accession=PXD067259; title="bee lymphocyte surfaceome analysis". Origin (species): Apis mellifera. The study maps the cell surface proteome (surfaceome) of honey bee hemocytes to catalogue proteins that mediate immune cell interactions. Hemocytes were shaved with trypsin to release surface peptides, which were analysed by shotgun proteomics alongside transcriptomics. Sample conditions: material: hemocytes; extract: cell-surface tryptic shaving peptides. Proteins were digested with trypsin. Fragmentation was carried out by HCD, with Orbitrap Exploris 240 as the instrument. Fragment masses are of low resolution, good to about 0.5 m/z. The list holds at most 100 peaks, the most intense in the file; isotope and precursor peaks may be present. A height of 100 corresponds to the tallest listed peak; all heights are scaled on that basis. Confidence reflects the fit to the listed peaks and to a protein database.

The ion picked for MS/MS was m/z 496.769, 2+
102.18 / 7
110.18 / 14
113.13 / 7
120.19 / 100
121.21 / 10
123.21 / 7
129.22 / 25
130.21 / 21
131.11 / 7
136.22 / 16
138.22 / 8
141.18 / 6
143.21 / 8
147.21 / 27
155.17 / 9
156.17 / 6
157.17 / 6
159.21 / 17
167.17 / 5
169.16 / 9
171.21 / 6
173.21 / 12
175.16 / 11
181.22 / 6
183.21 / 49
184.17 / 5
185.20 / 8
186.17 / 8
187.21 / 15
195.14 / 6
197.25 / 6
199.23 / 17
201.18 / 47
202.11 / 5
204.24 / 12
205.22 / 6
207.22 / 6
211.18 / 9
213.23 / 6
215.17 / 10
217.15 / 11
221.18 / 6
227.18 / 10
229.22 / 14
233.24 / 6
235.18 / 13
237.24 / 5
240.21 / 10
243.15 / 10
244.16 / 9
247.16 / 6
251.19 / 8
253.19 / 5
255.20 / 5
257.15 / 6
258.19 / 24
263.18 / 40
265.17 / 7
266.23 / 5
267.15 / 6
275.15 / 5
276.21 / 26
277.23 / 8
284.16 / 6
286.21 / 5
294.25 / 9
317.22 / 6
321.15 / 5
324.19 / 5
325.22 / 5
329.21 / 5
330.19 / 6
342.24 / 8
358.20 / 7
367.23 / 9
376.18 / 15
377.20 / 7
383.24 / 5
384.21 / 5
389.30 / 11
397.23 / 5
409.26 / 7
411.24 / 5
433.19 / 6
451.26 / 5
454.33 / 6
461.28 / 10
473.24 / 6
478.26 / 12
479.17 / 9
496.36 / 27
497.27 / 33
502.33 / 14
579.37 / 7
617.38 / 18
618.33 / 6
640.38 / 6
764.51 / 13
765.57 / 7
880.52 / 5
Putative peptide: EVFDLIEK - 0.99
Mods: none | Molecular formula: C46H73N9O15 | Theoretical neutral mass: 991.5226 Da | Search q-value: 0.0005 | Protein match: 28S ribosomal protein S27, mitochondrial (LOC726673, A0A7M7GMS5) | Residues: 291-298 | Neutral mass: 991.523 Da
Ion assignments:
m/z 147.21: y1
m/z 276.21: y2
m/z 389.30: y3
m/z 502.33: y4
m/z 617.38: y5
m/z 764.51: y6
m/z 229.22: b2
m/z 376.18: b3
m/z 129.22: y1-H2O
m/z 258.19: y2-H2O
m/z 211.18: b2-H2O
m/z 358.20: b3-H2O
m/z 473.24: b4-H2O
m/z 102.18: a1
m/z 201.18: a2
m/z 120.19: immonium F
m/z 618.33: y5 isotope
m/z 765.57: y6 isotope